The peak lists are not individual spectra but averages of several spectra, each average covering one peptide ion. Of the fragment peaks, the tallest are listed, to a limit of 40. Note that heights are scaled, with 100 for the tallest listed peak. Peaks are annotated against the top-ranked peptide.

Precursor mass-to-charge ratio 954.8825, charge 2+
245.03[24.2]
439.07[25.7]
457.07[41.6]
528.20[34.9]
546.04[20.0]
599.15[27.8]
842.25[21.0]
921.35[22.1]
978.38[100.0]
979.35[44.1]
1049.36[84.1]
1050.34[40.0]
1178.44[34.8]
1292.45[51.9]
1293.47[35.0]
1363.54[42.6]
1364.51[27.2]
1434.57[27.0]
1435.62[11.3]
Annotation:
* 921.35 = y9
* 978.38 = y10
* 1049.36 = y11
* 1178.44 = y12
* 1292.45 = y13
* 1363.54 = y14
* 1434.57 = y15
* 245.03 = b2
* 546.04 = b5
* 457.07 = b4-H2O
* 528.20 = b5-H2O
* 599.15 = b6-H2O
* 842.25 = b8-H2O
* 979.35 = y10 13C
* 1050.34 = y11 13C
* 1293.47 = y13 13C
* 1364.51 = y14 13C
* 1435.62 = y15 13C
First choice: EDTEAANEAGEDGASEEGK, probability 0.90
Theoretical neutral mass: 1907.7505 Da
Residues the ladder does not order: E1-D2, T3-E4, E11-K19

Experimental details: The origin of the sample is Zea mays. The peptide ions were fragmented by HCD. MS2 resolution: low (0.5 m/z tolerance).